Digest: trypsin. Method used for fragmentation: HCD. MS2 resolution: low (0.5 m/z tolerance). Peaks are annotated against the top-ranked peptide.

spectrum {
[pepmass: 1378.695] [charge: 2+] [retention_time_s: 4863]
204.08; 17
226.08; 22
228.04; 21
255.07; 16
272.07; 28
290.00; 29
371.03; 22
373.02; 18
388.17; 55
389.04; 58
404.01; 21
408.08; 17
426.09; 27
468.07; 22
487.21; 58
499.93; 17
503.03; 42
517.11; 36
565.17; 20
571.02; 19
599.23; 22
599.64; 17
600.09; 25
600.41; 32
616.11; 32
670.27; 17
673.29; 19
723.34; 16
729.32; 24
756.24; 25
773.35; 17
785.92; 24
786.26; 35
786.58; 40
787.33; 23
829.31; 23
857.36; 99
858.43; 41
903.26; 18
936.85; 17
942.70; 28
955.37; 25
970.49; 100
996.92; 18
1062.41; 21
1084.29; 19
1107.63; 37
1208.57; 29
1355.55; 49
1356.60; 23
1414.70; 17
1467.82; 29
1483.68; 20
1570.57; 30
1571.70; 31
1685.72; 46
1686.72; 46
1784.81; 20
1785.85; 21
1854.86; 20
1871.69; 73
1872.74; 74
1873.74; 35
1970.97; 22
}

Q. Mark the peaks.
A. y2 +PR = 272.07; y3 +T = 373.02; y4 +N = 487.21; y5 +I = 600.41; y7 +AW = 857.36; y8 +L = 970.49; y9 +H = 1107.63; y10 +T = 1208.57; y11 +F = 1355.55; y12 +Q = 1483.68; y13 +S = 1570.57; y13++ = 785.92; y14 +D = 1685.72; y15 +V = 1784.81; y16 +S = 1871.69; y16++ = 936.85; b2 +LN = 228.04; b3 +C[Carbamidomethyl] = 388.17; b4 +E = 517.11; b5 +V = 616.11; b6 +L = 729.32; y2-NH3 = 255.07; y16-NH3 = 1854.86; b3-NH3 = 371.03; b4-NH3 = 499.93; b5-NH3 = 599.23; b9-NH3 = 955.37; y6 or b7 = 786.26; y17 or b18 = 1970.97; y7 isotope = 858.43; y11 isotope = 1356.60; y13 isotope = 1571.70; y14 isotope = 1686.72; y15 isotope = 1785.85; y16 isotope = 1872.74

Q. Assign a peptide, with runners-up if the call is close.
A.
- LNC[Carbamidomethyl]EVLGVSVDSQFTHLAWINTPR - 99%